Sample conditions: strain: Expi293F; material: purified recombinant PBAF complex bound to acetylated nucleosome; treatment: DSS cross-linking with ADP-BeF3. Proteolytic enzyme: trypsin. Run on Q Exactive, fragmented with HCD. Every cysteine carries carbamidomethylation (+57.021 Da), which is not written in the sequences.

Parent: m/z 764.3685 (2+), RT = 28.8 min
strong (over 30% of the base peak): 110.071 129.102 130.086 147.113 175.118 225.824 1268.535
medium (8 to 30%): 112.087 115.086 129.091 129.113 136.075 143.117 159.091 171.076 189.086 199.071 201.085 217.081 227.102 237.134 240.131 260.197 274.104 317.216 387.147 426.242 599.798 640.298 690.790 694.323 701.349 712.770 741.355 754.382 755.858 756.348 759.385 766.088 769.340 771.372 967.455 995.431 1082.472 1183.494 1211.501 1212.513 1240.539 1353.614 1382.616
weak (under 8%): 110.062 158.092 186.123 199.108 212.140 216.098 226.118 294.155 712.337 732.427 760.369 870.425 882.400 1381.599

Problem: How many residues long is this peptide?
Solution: The peptide is 14 residues long.

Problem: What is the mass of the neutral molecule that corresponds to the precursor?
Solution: First m/z − 1.00728, then × 2: 1526.722 Da.

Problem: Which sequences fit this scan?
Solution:
#1 [Acetyl]-ASEGPREPESEGIK | secure, 99%

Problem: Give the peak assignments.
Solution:
112.087  immonium R-17
129.102  y1-18
129.113  immonium R
130.086  y1-17
147.113  y1
201.085  b2
260.197  y2
317.216  y3
387.147  b4
599.798  y11^2+
640.298  b6
755.858  prec-17^2+
759.385  y7
769.340  b7
870.425  y8-18
995.431  b9
1082.472  b10
1211.501  b11
1212.513  b11 iso1
1240.539  a12
1268.535  b12
1353.614  a13
1381.599  b13

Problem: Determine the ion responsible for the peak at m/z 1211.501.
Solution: The signal at m/z 1211.501 corresponds to b11, namely the first 11 residues (ASEGPREPESE), charge 1+.